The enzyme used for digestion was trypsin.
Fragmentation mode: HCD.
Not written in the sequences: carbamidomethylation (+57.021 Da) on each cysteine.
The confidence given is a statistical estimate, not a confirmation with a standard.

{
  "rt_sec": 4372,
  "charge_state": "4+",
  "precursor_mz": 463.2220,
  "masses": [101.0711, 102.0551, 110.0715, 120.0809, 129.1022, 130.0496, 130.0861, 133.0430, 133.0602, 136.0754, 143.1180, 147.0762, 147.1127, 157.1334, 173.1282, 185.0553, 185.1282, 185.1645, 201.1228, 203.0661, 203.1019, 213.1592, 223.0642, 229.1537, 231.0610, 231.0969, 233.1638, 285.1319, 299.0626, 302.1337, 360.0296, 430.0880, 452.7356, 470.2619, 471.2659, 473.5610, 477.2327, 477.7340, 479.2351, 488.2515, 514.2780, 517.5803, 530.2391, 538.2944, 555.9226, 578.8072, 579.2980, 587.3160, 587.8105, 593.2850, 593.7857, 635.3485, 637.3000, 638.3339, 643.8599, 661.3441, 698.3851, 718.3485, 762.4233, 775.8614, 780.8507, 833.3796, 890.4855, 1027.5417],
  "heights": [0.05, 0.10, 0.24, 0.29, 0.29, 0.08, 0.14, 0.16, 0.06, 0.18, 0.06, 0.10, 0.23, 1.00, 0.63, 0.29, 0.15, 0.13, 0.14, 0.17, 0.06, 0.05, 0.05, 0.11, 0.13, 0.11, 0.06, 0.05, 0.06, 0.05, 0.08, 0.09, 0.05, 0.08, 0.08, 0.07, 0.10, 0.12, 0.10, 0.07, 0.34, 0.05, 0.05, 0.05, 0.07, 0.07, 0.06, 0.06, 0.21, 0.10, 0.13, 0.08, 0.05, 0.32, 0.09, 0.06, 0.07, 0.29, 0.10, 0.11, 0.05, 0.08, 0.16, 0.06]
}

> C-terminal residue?
Residue: lysine (K).

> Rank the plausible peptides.
1. AIDDCTFHQCVRLSK, secure

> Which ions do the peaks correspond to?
{"157.13": "a2", "173.13": "internal LS-CO", "514.28": "y8^2+", "638.33": "y10^2+", "120.08": "Imm-F", "129.10": "y1-H2O", "718.35": "y11^2+", "110.07": "Imm-H", "147.11": "y1", "587.81": "y9^2+", "203.07": "internal DD-CO", "133.04": "Imm-C(cam)", "890.49": "y7", "185.13": "b2", "130.09": "y1-NH3", "201.12": "internal LS", "231.06": "internal DD", "775.86": "y12^2+", "762.42": "y6", "479.24": "y11^3+", "833.38": "y13^2+", "555.92": "y13^3+", "578.81": "y9-H2O^2+", "579.30": "y9-NH3^2+", "1027.54": "y8", "101.07": "Imm-Q", "517.58": "y12^3+", "285.13": "internal FH"}

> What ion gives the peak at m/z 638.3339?
The signal at m/z 638.3339 is annotated y10^2+: the last 10 residues (TFHQCVRLSK), charge 2+.

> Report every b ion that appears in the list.
b2.

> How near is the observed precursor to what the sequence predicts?
Since the calculated m/z is 463.2225, the error works out to -1.2 ppm.

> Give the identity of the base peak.
Ion: a2. m/z: 157.1334. Corresponds to the first 2 residues (AI), charge 1+, minus CO.